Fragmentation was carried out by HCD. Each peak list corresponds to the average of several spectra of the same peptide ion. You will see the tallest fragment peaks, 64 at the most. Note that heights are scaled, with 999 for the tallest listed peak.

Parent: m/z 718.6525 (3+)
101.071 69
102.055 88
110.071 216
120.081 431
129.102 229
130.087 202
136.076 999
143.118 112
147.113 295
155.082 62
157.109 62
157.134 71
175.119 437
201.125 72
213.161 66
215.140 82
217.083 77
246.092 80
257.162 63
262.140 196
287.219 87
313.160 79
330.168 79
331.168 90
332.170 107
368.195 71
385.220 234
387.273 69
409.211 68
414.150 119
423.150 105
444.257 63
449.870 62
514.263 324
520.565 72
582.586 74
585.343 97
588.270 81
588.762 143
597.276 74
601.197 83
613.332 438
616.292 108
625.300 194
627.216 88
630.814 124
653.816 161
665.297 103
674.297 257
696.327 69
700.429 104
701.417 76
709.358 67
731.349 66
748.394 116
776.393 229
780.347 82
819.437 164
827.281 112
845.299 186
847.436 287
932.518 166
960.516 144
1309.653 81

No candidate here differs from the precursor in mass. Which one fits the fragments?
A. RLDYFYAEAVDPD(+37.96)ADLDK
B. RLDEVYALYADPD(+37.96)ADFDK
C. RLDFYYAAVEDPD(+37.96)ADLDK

Candidate B: RLDEVYALYADPD(+37.96)ADFDK. Matching the b and y ions to the spectrum gives 3 for A, 12 for B and 3 for C.

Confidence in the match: 99%
Fragment assignments:
136.08,imm(Y)
613.33,b5
120.08,imm(F)
514.26,b4
147.11,y1
847.44,b7
385.22,b3
129.10,y1-18
776.39,b6
130.09,y1-17
262.14,y2
845.30,y7
932.52,a8
819.44,a7
960.52,b8
414.15,y7-18^2+
748.39,a6
585.34,a5
102.06,imm(E)
780.35,b13^2+
1309.65,b11
368.20,b3-17
409.21,y3